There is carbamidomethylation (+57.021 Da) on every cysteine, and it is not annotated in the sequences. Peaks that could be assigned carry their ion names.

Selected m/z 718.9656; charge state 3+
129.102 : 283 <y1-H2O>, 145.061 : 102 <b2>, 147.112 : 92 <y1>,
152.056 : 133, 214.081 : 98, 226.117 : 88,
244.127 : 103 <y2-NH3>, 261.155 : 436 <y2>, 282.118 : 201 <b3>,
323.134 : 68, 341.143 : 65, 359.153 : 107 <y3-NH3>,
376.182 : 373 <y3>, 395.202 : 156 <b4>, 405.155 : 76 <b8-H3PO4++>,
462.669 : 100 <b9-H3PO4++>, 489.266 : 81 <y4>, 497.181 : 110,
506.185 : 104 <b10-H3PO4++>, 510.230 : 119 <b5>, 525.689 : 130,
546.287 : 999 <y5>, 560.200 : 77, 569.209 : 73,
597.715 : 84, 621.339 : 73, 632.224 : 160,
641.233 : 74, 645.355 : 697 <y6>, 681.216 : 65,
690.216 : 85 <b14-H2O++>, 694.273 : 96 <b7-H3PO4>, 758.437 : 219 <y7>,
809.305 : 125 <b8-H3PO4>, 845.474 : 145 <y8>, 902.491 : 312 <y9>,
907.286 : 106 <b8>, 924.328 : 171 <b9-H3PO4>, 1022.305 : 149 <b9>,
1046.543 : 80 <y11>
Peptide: SGHLDS[Phospho]DDDSGSGSLVGIDNK
Conf.: very strong, 99%
Other contenders: none in contention
Modified residues: phosphorylation on S6
Chemical formula: C82H132N25O41P
Explained intensity: 81%
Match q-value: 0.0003
Protein: TSC22 domain family protein 4 (TSC22D4, Q9Y3Q8)
Protein positions: 301-321
Species: Homo sapiens
Measured neutral mass: 2153.875 Da
Specificity: one end was not made by the enzyme

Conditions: The sample originates from Homo sapiens. Sample conditions: material: cancer cell line. Digestion protease: trypsin. Which instrument? Q Exactive Plus.